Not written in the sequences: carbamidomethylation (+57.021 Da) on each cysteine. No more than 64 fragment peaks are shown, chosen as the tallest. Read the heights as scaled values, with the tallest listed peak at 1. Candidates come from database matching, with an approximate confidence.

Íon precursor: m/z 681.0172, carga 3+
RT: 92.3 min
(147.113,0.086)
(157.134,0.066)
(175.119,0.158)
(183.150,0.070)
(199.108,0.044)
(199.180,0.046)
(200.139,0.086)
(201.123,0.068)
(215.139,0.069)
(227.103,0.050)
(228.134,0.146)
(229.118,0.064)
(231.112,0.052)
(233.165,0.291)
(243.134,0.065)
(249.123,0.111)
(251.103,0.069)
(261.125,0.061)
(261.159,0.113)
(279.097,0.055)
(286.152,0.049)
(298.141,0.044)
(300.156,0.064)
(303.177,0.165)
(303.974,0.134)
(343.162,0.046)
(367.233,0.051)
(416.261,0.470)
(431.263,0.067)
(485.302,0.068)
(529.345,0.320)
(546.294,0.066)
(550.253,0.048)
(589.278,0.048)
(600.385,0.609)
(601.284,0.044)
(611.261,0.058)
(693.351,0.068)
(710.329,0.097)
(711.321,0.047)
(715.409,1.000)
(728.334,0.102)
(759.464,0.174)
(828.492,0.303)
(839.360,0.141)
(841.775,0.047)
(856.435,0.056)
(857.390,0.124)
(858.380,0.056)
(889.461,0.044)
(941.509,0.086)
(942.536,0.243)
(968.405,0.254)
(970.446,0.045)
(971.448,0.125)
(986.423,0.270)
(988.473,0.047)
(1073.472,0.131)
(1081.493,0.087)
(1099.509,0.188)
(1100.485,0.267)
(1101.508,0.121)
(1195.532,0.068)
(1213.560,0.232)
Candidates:
  EFNTHVEELNLDALIQR	very high, 99%
Modifications: none
Elemental formula: C89H141N25O30
Share of listed intensity explained: 67%
Bonds covered: 11 of 16
Source protein: Regulator of microtubule dynamics protein 2 (RMDN2, Q2TBQ7)
Position in protein: 169-185
Protein's organism: Bos taurus
Stretches of unproven order: E1-V6
Fragment ions:
y1 175.119
int(LN-28) 200.139
int(VE-28) 201.123
int(EL-28) 215.139
int(LN) 228.134
int(VE) 229.118
int(EL) 243.134
a2 249.123
y2-17 286.152
int(LDA) 300.156
y2 303.177
int(NLD) 343.162
y3 416.261
y4 529.345
b9^2 550.253
y5 600.385
b5-18 611.261
b6-18 710.329
b6-17 711.321
y6 715.409
b6 728.334
y7 828.492
b7-18 839.360
b7 857.390
y8 942.536
b8-18 968.405
b8 986.423
b9-18 1081.493
b9 1099.509
b10-18 1195.532
b10 1213.560

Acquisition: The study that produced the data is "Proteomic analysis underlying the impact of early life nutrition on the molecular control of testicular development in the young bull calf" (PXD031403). Sample species: Bos taurus. Sample details: material: testes parenchyma. Peptides were generated by digestion with trypsin. The instrument in this experiment was Q Exactive; ions were fragmented by HCD.